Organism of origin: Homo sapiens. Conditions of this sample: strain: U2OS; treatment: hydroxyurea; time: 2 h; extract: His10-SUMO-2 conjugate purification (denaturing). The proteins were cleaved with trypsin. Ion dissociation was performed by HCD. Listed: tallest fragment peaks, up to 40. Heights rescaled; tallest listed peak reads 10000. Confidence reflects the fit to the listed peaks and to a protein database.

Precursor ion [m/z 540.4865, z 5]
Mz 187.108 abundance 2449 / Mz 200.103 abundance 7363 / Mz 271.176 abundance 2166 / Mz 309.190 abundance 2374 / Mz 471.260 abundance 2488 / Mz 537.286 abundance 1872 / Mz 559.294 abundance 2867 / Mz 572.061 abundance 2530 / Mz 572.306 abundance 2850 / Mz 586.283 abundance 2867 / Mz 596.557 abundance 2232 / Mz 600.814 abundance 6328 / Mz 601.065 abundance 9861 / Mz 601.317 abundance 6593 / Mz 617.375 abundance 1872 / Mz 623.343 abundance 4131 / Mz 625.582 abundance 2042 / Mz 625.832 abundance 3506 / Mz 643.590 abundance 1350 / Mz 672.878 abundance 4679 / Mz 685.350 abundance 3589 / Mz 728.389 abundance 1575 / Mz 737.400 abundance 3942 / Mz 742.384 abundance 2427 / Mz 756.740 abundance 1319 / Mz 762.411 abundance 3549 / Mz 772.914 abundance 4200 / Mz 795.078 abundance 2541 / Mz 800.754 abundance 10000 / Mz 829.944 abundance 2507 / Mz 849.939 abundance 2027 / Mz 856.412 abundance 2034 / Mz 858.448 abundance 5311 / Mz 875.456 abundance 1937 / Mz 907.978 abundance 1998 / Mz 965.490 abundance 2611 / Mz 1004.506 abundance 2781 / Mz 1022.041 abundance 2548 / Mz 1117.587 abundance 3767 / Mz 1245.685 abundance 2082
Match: GAAVDGGKLDVGNAEVKLEEENRSLK
Certainty: 99%
Modified residues: none
Molecular formula: C113H192N34O42
Calculated monoisotopic mass: 2697.3933 Da
Backbone bonds with an ion: 16 of 25
From protein: B-cell receptor-associated protein 31 (BCAP31, P51572)
Position in protein: 160-185
Organism: Homo sapiens
Residues the ladder does not order: G1-A3, G6-K8, N22-K26
Ion assignments:
Mz 187.108 abundance 2449 id ? / Mz 200.103 abundance 7363 id b3 / Mz 271.176 abundance 2166 id ? / Mz 309.190 abundance 2374 id y5^2 / Mz 471.260 abundance 2488 id ? / Mz 537.286 abundance 1872 id ? / Mz 559.294 abundance 2867 id y9^2 / Mz 572.061 abundance 2530 id ? / Mz 572.306 abundance 2850 id ? / Mz 586.283 abundance 2867 id ? / Mz 596.557 abundance 2232 id ? / Mz 600.814 abundance 6328 id ? / Mz 601.065 abundance 9861 id ? / Mz 601.317 abundance 6593 id ? / Mz 617.375 abundance 1872 id y5 / Mz 623.343 abundance 4131 id y10^2 / Mz 625.582 abundance 2042 id ? / Mz 625.832 abundance 3506 id ? / Mz 643.590 abundance 1350 id ? / Mz 672.878 abundance 4679 id y11^2 / Mz 685.350 abundance 3589 id ? / Mz 728.389 abundance 1575 id y12-18^2 / Mz 737.400 abundance 3942 id y12^2 / Mz 742.384 abundance 2427 id ? / Mz 756.740 abundance 1319 id ? / Mz 762.411 abundance 3549 id y21^3 / Mz 772.914 abundance 4200 id y13^2 / Mz 795.078 abundance 2541 id ? / Mz 800.754 abundance 10000 id y22^3 / Mz 829.944 abundance 2507 id y14^2 / Mz 849.939 abundance 2027 id y15-17^2 / Mz 856.412 abundance 2034 id ? / Mz 858.448 abundance 5311 id y15^2 / Mz 875.456 abundance 1937 id y7 / Mz 907.978 abundance 1998 id y16^2 / Mz 965.490 abundance 2611 id y17^2 / Mz 1004.506 abundance 2781 id y8 / Mz 1022.041 abundance 2548 id y18^2 / Mz 1117.587 abundance 3767 id y9 / Mz 1245.685 abundance 2082 id y10